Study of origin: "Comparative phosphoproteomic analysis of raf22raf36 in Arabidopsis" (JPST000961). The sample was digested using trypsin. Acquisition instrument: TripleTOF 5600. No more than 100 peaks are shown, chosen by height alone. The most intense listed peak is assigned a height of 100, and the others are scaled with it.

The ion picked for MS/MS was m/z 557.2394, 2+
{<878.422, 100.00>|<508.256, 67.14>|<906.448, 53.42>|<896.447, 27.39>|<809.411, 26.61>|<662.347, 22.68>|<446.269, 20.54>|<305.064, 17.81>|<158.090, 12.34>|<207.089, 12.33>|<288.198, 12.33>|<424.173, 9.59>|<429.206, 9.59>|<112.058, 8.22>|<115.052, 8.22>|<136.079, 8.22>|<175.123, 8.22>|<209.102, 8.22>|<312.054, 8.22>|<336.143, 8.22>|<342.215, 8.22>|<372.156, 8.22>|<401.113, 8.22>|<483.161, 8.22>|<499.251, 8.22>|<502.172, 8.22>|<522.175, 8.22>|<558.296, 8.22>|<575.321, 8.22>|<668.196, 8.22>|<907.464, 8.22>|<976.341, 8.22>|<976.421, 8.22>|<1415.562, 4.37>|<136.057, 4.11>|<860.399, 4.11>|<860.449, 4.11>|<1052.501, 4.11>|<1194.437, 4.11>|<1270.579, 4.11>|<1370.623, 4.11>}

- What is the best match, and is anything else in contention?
  HS[Phospho]FSESALR, 99%

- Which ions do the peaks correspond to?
  y1-NH3: 158.090
b2-H3PO4: 207.089
y2: 288.198
b2: 305.064
y3-NH3: 342.215
y4: 446.269
precursor-H3PO4++: 508.256
y5: 575.321
y6: 662.347
b5: 668.196
y7: 809.411
y8-H3PO4: 878.422
y8: 976.421

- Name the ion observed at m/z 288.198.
  The m/z 288.198 peak is y2, meaning the last 2 residues (LR), charge 1+.